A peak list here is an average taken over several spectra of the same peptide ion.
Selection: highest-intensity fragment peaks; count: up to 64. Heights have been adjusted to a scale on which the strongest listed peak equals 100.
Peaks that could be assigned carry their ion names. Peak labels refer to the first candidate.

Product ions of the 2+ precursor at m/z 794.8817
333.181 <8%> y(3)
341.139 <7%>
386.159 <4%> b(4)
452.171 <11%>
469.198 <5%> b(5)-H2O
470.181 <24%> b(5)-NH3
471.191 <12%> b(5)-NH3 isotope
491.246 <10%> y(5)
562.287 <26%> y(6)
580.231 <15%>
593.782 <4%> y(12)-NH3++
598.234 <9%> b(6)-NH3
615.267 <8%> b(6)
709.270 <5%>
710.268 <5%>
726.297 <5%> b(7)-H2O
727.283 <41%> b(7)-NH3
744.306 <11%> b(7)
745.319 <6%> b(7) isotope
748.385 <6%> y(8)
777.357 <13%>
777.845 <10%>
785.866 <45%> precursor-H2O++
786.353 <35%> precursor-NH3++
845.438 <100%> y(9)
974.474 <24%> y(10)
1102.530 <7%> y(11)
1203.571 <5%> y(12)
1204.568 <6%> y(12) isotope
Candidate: QEGATQEPSVAASSAR
ID confidence: 0.99
PTMs: none; Formula: C63H105N21O27; Calculated mass: 1587.7489 Da; Intensity explained: 86%; Backbone bonds with an ion: 8 of 15; Residues whose order the peaks leave open: Q1-A4, S9-V10, A12-S13, S14-R16

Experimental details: Material from Zea mays was analysed. For these spectra the fragmentation method was CID.